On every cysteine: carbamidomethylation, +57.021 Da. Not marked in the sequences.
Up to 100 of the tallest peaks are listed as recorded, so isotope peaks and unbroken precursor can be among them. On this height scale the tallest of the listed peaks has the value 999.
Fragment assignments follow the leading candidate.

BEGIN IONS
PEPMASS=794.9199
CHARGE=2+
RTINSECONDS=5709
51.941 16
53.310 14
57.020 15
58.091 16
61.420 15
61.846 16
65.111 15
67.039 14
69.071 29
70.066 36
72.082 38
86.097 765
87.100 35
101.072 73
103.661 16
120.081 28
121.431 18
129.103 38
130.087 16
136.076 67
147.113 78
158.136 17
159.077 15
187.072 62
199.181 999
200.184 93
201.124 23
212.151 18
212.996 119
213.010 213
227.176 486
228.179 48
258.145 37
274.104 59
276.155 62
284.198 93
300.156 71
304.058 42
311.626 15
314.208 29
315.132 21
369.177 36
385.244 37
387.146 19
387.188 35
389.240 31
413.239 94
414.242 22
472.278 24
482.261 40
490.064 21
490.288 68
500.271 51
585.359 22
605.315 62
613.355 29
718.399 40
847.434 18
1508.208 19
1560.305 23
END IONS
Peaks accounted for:
147.113 → y1
276.155 → y2
389.240 → y3
490.288 → y4
605.315 → y5
718.399 → y6
847.434 → y7
227.176 → b2
284.198 → b3
413.239 → b4
500.271 → b5
613.355 → b6
129.103 → y1-H2O
130.087 → y1-NH3
258.145 → y2-H2O
472.278 → y4-H2O
482.261 → b5-H2O
199.181 → a2
385.244 → a4
585.359 → a6
159.077 → int GE-CO
187.072 → int GE
201.124 → int SL
274.104 → int GES
300.156 → int IGE
387.188 → int IGES
86.097 → imm(L/I)
87.100 → imm(L/I) isotope
200.184 → a2 isotope
228.179 → b2 isotope
414.242 → b4 isotope
Top candidate: IIGESLEELDTIEK 99%
Error: +0.6 ppm; Matched intensity: 78%; Source protein: Ornithine aminotransferase (CNAG_05134, J9VP99); Location: 422-435; Taxon: Cryptococcus neoformans; Order not fixed by the main ion series: none

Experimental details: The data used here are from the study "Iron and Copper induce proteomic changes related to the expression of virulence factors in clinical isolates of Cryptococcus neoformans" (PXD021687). Source organism: Cryptococcus neoformans VNI. The sample: strain: clinical isolate 2807 (VNI); material: cytoplasmic protein extract of yeast cells; medium: minimal medium. Proteins were digested with trypsin. The experiment used Q Exactive HF as its mass spectrometer.